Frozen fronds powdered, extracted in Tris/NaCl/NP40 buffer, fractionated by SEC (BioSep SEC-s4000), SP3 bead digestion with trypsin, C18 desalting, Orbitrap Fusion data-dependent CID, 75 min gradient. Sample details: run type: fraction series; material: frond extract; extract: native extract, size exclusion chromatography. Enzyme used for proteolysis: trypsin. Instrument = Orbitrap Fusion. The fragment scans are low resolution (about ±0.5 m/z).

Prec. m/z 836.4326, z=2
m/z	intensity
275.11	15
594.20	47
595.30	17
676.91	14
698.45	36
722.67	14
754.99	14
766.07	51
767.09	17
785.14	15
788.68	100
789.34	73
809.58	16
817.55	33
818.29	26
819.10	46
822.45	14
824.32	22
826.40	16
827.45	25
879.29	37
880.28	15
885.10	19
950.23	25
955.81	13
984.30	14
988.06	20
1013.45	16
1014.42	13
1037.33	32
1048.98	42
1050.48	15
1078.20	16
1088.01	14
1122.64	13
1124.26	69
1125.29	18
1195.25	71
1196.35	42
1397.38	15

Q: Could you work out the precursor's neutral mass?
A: Evaluating 2 × (m/z − 1.00728) gives 1670.851 Da.

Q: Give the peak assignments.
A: {"275.11": "y2 +KK", "594.20": "y5 +FGD", "766.07": "y7 +GD", "879.29": "y8 +L", "950.23": "y9 +A", "1037.33": "y10 +S", "1124.26": "y11 +S", "1195.25": "y12 +A", "698.45": "y14++ +SI", "1078.20": "b11", "1397.38": "b14 +FGD", "827.45": "prec-H2O++", "595.30": "y5 M+1", "767.09": "y7 M+1", "880.28": "y8 M+1", "1125.29": "y11 M+1", "1196.35": "y12 M+1"}

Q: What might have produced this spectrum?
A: LYSIASSALGDFGDKK [very strong, 99%]

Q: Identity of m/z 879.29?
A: m/z 879.29 is labelled y8, which refers to the last 8 residues (LGDFGDKK), charge 1+.

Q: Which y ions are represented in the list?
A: y2, y5, y7, y8, y9, y10, y11, y12 and y14.